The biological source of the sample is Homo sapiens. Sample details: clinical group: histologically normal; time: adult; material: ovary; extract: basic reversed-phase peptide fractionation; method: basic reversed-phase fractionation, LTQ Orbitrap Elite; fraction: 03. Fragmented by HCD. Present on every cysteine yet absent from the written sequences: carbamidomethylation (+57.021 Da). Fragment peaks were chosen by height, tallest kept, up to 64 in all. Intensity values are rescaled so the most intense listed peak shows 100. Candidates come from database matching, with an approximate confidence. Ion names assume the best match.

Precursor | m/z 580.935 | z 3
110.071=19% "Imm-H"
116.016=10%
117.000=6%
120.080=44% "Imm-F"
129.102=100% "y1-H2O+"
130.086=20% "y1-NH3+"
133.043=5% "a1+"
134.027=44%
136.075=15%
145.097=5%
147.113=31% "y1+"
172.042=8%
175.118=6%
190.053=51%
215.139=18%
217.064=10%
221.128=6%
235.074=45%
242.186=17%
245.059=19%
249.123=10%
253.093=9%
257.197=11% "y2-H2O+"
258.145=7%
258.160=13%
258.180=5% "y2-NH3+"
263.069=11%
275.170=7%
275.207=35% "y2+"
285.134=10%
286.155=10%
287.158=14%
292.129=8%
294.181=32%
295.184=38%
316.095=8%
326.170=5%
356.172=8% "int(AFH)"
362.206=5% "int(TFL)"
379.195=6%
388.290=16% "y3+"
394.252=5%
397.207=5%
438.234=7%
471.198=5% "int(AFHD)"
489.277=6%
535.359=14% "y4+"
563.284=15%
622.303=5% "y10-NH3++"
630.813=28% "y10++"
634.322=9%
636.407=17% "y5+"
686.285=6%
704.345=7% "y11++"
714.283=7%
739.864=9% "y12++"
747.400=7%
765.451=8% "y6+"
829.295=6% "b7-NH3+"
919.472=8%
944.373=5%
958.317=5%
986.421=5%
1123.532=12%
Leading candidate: CTAFHDNEETFLKK picked at isotope +1 (90%)
PTMs: only the fixed ones
Chemical formula: C76H114N20O25S
Monoisotopic mass: 1738.7985 Da
Matched intensity: 42%
Observed mass: 1739.783 Da (M+1 peak)
Residues whose order the peaks leave open: C1-T2, H5-E8